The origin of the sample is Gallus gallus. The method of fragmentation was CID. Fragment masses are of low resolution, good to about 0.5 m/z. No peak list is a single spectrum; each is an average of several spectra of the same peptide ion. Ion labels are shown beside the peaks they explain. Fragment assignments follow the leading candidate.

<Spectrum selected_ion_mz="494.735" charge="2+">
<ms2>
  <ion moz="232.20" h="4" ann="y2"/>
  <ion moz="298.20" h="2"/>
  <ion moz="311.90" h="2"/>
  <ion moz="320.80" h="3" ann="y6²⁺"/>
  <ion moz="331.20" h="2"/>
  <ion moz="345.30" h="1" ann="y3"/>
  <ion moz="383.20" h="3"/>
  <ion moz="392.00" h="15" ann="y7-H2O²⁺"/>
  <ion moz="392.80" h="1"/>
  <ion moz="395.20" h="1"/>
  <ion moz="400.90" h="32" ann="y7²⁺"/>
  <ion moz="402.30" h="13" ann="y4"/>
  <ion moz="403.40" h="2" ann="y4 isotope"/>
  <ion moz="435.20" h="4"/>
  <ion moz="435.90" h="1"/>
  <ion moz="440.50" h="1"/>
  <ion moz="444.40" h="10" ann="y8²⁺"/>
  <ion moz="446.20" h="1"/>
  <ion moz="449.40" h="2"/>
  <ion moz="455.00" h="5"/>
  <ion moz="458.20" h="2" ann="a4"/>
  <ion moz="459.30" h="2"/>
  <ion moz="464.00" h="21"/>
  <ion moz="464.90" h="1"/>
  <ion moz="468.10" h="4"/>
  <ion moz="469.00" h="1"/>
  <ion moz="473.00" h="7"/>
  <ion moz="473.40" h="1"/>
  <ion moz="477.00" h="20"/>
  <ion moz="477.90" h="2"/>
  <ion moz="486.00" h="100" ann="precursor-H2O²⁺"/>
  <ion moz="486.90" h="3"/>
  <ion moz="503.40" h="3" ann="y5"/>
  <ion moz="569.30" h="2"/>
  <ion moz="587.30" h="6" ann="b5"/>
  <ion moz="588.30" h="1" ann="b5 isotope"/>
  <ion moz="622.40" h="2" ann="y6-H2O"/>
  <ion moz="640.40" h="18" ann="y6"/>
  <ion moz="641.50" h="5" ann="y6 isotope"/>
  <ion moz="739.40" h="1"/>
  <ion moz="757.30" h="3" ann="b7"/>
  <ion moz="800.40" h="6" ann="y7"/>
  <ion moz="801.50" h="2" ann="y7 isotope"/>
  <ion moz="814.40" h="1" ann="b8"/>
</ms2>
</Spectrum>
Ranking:
1) TSC(cam)HTGLGR	99%
PTMs: carbamidomethylation on C3
Organism: Gallus gallus
Order not shown by the fragments: none